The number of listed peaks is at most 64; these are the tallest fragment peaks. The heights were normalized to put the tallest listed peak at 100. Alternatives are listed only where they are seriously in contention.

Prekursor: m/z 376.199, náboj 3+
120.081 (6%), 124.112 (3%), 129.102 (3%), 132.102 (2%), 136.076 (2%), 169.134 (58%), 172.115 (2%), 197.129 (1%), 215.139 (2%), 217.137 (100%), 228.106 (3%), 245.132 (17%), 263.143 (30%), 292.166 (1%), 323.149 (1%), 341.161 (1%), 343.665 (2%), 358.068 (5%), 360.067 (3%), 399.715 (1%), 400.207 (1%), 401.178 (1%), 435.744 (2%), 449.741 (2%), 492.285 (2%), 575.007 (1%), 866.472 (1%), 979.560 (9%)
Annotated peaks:
m/z 132.102: y1
m/z 263.143: y2
m/z 245.132: y2-H2O
m/z 136.076: immonium Y
Potential peptides:
1) KESEVYKML (0.90)
Theoretical neutral mass: 1125.5740 Da; Backbone bonds with an ion: 2 of 8; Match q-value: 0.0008; From protein: PDZ and LIM domain protein 1 (PDLIM1, O00151); Position in protein: 192-200; Measured neutral mass: 1125.575 Da; Residues whose order the peaks leave open: K1-K7

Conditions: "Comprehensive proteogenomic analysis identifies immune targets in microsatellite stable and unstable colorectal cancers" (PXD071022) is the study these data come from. The analysed material came from Homo sapiens. Sample preparation did not include digestion with a protease. Instrument for these spectra: Orbitrap Ascend.